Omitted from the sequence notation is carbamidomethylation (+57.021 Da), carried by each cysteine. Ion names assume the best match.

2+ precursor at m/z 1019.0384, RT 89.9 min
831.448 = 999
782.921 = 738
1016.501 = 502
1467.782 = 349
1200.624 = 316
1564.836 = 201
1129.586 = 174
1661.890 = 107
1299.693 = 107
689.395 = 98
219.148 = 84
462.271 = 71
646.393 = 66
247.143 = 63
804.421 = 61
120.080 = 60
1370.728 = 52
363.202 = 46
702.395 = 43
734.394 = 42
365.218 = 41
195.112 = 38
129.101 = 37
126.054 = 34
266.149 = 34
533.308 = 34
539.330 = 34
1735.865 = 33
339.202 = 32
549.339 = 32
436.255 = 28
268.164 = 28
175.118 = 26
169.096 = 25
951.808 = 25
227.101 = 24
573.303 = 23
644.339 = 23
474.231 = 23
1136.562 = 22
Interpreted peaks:
y17^2 831.448
y16^2 782.921
y10 1016.501
y15 1467.782
y12 1200.624
y16 1564.836
y11 1129.586
y17 1661.890
y13 1299.693
y7 689.395
a2 219.148
internal PPPAV 462.271
b2 247.143
y8 804.421
immonium F 120.080
y14 1370.728
internal PPPA 363.202
y15^2 734.394
internal PPAV 365.218
internal PP 195.112
internal PPA 266.149
internal PPPAVA 533.308
internal PAVA 339.202
internal PPAVAL 549.339
internal PPAVA 436.255
internal PAV 268.164
y1 175.118
internal PA 169.096
internal EP 227.101
Matches:
- FVEPPPAVALPDDLSGGSLR: 0.99
Modified residues: none; Chemical formula: C92H145N23O29; Calculated mass: 2036.0579 Da; Share of listed intensity explained: 92%; Backbone bonds with an ion: 12 of 19; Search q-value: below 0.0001; Species: Toxoplasma gondii; Neutral mass: 2036.062 Da; Stretches of unproven order: F1-V2, P11-D12, L14-L19

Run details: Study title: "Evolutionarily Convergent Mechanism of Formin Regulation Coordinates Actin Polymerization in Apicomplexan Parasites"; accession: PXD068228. Sample origin: Toxoplasma gondii ME49. Conditions of this sample: strain: ME49; extract: in-gel tryptic digest. The proteins were cleaved with trypsin. The mass spectrometer was Orbitrap Eclipse.